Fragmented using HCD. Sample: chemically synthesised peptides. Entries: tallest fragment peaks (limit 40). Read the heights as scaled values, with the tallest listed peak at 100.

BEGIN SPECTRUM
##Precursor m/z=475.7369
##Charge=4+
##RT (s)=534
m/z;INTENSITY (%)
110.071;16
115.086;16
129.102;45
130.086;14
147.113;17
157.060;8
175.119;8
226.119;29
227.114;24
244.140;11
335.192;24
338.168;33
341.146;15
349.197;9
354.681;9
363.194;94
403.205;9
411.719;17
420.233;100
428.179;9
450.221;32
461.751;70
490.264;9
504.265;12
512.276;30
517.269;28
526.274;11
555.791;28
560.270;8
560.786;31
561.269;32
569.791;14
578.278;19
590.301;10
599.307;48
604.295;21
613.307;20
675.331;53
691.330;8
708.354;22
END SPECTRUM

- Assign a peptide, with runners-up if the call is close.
  SRPRNNPQTSSPQDSTK 0.99

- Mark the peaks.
    147.11 y1+
  335.19 y3+
  450.22 y4+
  578.28 y5+
  675.33 y6+
  338.17 y6++
  244.14 b2+
  363.19 b6++
  411.72 b7++
  526.27 b9++
  569.79 b10++
  613.31 b11++
  129.10 y1-H2O+
  130.09 y1-NH3+
  560.27 y5-H2O+
  227.11 b2-NH3+
  708.35 b6-NH3+
  354.68 b6-NH3++
  403.21 b7-NH3++
  517.27 b9-H2O++
  560.79 b10-H2O++
  561.27 b10-NH3++
  604.30 b11-H2O++
  226.12 internal PQ
  341.15 internal PQD
  428.18 internal SPQD

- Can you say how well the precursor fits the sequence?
  The error is -0.5 ppm relative to the theoretical m/z of 475.7371.

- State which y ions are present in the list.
  y1, y3, y4, y5 and y6.

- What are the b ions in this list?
  b2, b6, b7, b9, b10 and b11.